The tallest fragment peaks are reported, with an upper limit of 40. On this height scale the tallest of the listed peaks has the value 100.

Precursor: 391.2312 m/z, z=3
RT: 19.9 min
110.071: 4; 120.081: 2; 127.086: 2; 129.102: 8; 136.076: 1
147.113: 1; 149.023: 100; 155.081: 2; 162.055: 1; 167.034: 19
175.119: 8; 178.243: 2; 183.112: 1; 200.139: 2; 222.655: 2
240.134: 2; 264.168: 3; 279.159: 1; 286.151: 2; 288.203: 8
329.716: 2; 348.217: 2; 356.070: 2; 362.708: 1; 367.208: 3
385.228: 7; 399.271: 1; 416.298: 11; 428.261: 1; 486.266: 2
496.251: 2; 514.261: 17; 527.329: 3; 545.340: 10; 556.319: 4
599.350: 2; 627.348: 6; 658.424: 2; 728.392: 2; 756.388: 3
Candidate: ERVELEKLR
Match confidence: 0.99
Mods: none; Elemental formula: C50H90N16O16; Calculated mass: 1170.6721 Da; Cleavages seen: 7 of 8; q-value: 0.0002; Protein match: Protein bassoon (BSN, Q9UPA5); Observed mass: 1170.672 Da; Order not shown by the fragments: V3-E4
Ions assigned: 175.12 y1, 288.20 y2, 416.30 y3, 545.34 y4, 658.42 y5, 329.72 y5(2+), 348.22 y8(3+), 286.15 b2, 514.26 b4, 627.35 b5, 756.39 b6, 399.27 y3-NH3, 200.14 y3-NH3(2+), 527.33 y4-H2O, 264.17 y4-H2O(2+), 367.21 b3-H2O, 496.25 b4-H2O, 486.27 a4, 599.35 a5, 728.39 a6, 385.23 p-H2O(3+)

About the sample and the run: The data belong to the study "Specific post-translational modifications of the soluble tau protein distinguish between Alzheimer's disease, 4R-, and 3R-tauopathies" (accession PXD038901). The sample comes from Homo sapiens. Proteolysis: trypsin. The peptide ions were fragmented by HCD; the mass spectrometer was Orbitrap Fusion Lumos.